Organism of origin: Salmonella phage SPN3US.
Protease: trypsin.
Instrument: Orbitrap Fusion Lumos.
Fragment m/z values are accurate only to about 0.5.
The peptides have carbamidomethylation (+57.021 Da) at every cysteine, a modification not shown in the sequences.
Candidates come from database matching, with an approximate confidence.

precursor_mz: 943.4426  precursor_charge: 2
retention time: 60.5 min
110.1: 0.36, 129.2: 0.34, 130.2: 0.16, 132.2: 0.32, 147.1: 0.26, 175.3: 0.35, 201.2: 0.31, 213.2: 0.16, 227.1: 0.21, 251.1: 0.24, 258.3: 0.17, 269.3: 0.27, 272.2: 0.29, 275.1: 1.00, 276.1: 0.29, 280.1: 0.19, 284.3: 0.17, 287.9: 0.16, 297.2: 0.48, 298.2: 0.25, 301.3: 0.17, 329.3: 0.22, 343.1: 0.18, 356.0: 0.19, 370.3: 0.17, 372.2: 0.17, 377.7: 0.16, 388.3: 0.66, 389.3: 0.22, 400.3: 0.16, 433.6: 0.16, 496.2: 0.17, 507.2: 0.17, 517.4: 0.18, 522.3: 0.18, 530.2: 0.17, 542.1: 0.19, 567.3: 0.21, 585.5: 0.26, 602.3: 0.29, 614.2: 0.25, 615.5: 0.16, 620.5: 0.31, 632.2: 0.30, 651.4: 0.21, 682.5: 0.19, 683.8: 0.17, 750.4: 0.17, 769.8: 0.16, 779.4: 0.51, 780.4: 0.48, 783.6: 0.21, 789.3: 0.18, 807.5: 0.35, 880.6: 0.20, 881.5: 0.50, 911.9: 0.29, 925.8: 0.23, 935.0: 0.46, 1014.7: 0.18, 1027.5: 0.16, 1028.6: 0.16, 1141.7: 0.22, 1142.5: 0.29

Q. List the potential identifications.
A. NCIEDINFTPDTYRK
Probability correct: 99%

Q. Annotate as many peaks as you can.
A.
147.1 → y1
275.1 → b2
388.3 → b3
389.3 → b3 13C
567.3 → y4
614.2 → b5-H2O
632.2 → b5
682.5 → y5
779.4 → y6
880.6 → y7
1027.5 → y8
1141.7 → y9